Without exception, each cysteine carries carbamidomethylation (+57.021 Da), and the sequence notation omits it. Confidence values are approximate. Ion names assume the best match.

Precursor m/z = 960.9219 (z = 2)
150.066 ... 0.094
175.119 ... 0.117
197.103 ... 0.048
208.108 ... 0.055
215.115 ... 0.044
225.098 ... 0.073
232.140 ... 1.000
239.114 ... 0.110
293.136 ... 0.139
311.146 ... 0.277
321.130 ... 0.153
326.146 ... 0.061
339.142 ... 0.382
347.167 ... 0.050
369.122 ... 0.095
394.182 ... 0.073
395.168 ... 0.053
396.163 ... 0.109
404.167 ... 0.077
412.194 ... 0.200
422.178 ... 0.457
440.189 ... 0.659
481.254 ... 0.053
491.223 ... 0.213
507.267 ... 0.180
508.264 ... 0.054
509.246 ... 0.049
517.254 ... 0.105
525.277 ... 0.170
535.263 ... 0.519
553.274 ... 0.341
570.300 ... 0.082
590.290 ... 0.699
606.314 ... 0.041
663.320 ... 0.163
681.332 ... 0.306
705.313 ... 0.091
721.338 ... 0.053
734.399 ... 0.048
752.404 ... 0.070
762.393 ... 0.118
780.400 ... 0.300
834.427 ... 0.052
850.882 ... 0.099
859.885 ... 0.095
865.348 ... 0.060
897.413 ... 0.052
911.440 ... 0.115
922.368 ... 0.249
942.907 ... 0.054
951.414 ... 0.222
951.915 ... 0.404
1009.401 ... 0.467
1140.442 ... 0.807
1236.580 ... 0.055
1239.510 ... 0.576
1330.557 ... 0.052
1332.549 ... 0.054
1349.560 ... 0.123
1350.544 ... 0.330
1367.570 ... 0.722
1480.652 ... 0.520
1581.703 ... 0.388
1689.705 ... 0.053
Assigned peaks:
y(5): 606.314
y(6) +D: 721.338
y(7) +I: 834.427
y(10)^2+ +DMV: 590.290
y(11) +G: 1236.580
b(2)-H2O: 208.108
b(3)-NH3: 369.122
precursor-H2O^2+: 951.915
Potential peptides:
1. QPCPSDGDMVIDEDKSK	90%
Chemical formula: C77H125N21O32S2; Calculated monoisotopic mass: 1919.8241 Da; Mass error: +2.7 ppm; Backbone bonds with an ion: 5 of 16; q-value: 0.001; Organism: Mus musculus; Stretches of unproven order: Q1-D6, D8-V10, E13-K17

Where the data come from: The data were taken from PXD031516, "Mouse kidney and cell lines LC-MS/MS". Sample source (organism): Mus musculus. Sample details: genotype: wild type. The proteins underwent trypsin digestion. Fragmentation: HCD.